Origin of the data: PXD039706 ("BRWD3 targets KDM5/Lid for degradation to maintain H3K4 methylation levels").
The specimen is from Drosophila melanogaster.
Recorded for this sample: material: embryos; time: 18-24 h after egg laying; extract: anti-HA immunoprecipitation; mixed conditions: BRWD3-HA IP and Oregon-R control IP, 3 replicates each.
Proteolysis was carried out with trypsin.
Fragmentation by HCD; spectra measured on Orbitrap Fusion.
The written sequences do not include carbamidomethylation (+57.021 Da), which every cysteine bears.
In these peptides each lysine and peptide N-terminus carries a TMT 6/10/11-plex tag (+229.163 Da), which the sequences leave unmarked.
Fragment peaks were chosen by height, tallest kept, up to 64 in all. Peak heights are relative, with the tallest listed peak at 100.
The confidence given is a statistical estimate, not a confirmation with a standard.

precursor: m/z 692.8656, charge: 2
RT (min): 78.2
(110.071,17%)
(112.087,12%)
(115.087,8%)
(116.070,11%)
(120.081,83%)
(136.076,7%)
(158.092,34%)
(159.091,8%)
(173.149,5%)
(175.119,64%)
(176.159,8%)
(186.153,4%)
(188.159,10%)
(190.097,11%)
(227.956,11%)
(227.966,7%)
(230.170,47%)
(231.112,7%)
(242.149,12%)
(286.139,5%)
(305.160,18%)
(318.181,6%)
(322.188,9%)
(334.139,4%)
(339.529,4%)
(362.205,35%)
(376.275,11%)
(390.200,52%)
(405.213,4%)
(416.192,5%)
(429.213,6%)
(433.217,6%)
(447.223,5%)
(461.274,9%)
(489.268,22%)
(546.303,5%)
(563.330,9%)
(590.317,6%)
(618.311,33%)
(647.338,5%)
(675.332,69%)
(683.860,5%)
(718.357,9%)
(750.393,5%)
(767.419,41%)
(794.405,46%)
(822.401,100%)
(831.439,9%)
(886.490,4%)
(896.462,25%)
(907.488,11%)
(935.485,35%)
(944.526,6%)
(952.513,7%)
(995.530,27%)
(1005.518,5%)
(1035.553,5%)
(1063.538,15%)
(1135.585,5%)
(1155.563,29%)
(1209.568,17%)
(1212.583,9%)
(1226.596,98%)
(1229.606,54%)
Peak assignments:
- 175.119: y1
- 322.188: y2
- 563.330: y4
- 767.419: y6
- 896.462: y7
- 995.530: y8
- 390.200: b1
- 489.268: b2
- 618.311: b3
- 675.332: b4
- 822.401: b5
- 935.485: b6
- 1063.538: b7
- 158.092: y1-NH3
- 305.160: y2-NH3
- 433.217: y3-NH3
- 546.303: y4-NH3
- 750.393: y6-NH3
- 362.205: a1
- 461.274: a2
- 590.317: a3
- 647.338: a4
- 794.405: a5
- 907.488: a6
- 1035.553: a7
- 683.860: precursor-H2O++
- 242.149: int(LQ)
- 286.139: int(VEG)
- 318.181: int(GFL)
- 334.139: int(EGF)
- 447.223: int(EGFL)
- 112.087: imm(R-NH3)
- 120.081: imm(F)
- 230.170: tag ion
Shortlist:
#1 CVEGFLQFR (confidence 0.99)
Modified residues: only the fixed ones
Chemical formula: C60[13C]4H98N15[15N]O16S
Calculated monoisotopic mass: 1383.7172 Da
Mass error: -0.4 ppm
Intensity explained: 69%
Bond coverage: 8 of 8